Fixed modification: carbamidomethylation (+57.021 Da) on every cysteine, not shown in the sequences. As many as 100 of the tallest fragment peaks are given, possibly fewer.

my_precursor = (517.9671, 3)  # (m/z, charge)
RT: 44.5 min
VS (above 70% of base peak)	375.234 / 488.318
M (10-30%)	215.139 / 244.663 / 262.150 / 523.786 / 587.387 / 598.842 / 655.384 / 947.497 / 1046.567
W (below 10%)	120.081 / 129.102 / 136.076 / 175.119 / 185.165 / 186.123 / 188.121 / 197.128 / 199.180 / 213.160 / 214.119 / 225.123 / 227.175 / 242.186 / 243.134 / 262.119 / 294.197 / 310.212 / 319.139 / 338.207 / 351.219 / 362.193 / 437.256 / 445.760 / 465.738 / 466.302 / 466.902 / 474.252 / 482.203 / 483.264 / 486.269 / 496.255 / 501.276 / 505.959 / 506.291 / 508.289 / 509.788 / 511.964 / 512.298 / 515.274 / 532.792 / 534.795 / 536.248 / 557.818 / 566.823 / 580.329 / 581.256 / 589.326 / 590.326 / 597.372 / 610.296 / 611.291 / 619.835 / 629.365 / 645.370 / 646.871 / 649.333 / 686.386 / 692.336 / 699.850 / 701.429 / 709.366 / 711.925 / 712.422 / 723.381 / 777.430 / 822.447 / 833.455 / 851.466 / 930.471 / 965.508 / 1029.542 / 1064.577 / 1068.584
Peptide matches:
- ELLKYGFNVIISR	99%
Molecular formula: C73H118N18O19
Theoretical neutral mass: 1550.8821 Da
Precursor error: -1.7 ppm
Share of listed intensity explained: 84%
Bond coverage: 10 of 12
Precursor neutral mass: 1550.879 Da
Peak assignments: {"120.081": "imm(F)", "136.076": "imm(Y)", "175.119": "y1", "185.165": "internal VI-CO", "186.123": "internal NV-CO", "188.121": "y3++", "199.180": "internal LL-CO", "213.160": "internal VI", "214.119": "internal NV", "215.139": "a2", "225.123": "b2-H2O", "227.175": "internal LL", "242.186": "internal LK", "243.134": "b2", "244.663": "y4++", "262.119": "internal FN", "262.150": "y2", "294.197": "y5++", "319.139": "internal GFN", "338.207": "b3-H2O", "351.219": "y6++", "375.234": "y3", "437.256": "y11+++", "466.302": "b4-H2O", "474.252": "b8-H2O++", "482.203": "internal YGFN", "488.318": "y4", "496.255": "internal KYGF", "511.964": "precursor-H2O+++", "512.298": "precursor-H2O+++ 13C", "523.786": "b9-H2O++", "532.792": "b9++", "534.795": "y9++", "580.329": "b10-H2O++", "587.387": "y5", "590.326": "y10-NH3++", "598.842": "y10++", "629.365": "b5-H2O", "646.871": "y11-NH3++", "655.384": "y11++", "686.386": "b6-H2O", "701.429": "y6", "711.925": "y12++", "712.422": "y12++ 13C", "833.455": "b7-H2O", "851.466": "b7", "947.497": "b8-H2O", "965.508": "b8", "1046.567": "b9-H2O", "1064.577": "b9", "1068.584": "y9"}

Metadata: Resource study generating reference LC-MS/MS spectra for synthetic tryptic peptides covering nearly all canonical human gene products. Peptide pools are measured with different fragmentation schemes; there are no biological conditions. Experimental condition: run type: standard. Precursor fragmentation: HCD. The sample consists of synthetic peptides.